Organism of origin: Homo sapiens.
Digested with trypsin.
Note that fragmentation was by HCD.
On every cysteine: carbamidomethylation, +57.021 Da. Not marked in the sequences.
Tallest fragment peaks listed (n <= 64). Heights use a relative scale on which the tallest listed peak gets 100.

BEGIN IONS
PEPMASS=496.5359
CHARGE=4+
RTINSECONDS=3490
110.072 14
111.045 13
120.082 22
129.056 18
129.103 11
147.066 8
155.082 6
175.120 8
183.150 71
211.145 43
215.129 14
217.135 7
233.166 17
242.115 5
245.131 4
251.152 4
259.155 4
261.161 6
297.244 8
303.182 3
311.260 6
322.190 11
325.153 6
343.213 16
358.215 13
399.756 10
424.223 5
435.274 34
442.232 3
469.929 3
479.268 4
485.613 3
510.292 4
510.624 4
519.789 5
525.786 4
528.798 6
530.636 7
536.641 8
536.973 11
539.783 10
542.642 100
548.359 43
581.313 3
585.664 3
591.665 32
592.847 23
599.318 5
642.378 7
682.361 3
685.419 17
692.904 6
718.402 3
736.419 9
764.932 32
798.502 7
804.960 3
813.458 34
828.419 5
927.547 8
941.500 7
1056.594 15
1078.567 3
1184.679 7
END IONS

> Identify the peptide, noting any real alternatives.
PLFPGSTVKEELHLIFR
How sure: firm

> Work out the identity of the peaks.
ion	m/z
imm(H)	110.072
imm(F)	120.082
internal-PG	155.082
y(1)	175.120
a(2)	183.150
b(2)	211.145
internal-FP-CO	217.135
internal-LF-CO	233.166
internal-PGS	242.115
internal-FP	245.131
internal-LH	251.152
internal-LF	261.161
y(2)	322.190
y(5)^2	343.213
b(3)	358.215
y(6)^2	399.756
y(3)	435.274
internal-PGSTV	442.232
y(13)^3	510.292
y(13)^3 13C	510.624
b(10)-H2O^2	519.789
b(10)^2	528.798
y(14)^3	542.642
y(4)	548.359
b(6)-H2O	581.313
y(15)^3	591.665
y(9)^2	592.847
b(6)	599.318
y(10)^2	642.378
b(7)-H2O	682.361
y(5)	685.419
y(11)^2	692.904
y(12)^2	736.419
y(13)^2	764.932
y(6)	798.502
y(14)^2	813.458
y(8)	1056.594
y(9)	1184.679

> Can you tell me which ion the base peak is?
The ion y(14)^3 gives the peak at m/z 542.642; it corresponds to the last 14 residues (PGSTVKEELHLIFR), charge 3+.

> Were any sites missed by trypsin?
1: after K9.

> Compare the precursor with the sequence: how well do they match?
The calculated value is m/z 496.5320, and the resulting error is +7.8 ppm.

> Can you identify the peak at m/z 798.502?
The ion y(6) accounts for m/z 798.502: the last 6 residues (LHLIFR), charge 1+.